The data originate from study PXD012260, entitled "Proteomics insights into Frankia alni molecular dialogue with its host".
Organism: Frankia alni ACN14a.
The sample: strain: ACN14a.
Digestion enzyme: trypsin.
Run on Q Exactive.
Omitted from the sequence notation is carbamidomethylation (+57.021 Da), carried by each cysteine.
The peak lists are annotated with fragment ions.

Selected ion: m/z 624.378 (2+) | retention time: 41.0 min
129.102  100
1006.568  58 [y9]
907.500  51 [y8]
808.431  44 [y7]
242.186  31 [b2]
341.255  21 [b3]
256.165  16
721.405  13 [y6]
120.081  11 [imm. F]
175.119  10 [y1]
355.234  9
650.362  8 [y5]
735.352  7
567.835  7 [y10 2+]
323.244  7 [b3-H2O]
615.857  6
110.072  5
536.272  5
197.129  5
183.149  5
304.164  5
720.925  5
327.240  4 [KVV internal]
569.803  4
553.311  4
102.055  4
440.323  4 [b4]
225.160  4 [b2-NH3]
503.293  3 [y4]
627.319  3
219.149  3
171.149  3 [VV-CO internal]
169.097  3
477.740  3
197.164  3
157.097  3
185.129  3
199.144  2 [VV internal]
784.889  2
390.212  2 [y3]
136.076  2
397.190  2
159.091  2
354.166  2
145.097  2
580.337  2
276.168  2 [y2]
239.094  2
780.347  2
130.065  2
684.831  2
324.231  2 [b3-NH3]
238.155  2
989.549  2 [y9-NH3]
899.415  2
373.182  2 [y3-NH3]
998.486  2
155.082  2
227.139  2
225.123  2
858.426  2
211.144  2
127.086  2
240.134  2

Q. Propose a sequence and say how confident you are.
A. LKVVSAFLNTR
Posterior probability: 99%

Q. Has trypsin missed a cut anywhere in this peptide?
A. Missed cleavages: 1; C-terminal to K2.

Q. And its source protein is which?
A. DNA-directed RNA polymerase subunit beta' (rpoC, Q0RRS9), residues 296 to 306.

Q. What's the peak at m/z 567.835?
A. m/z 567.835 corresponds to y10 2+, i.e. the last 10 residues (KVVSAFLNTR), charge 2+.

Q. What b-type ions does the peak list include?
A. b2, b3 and b4.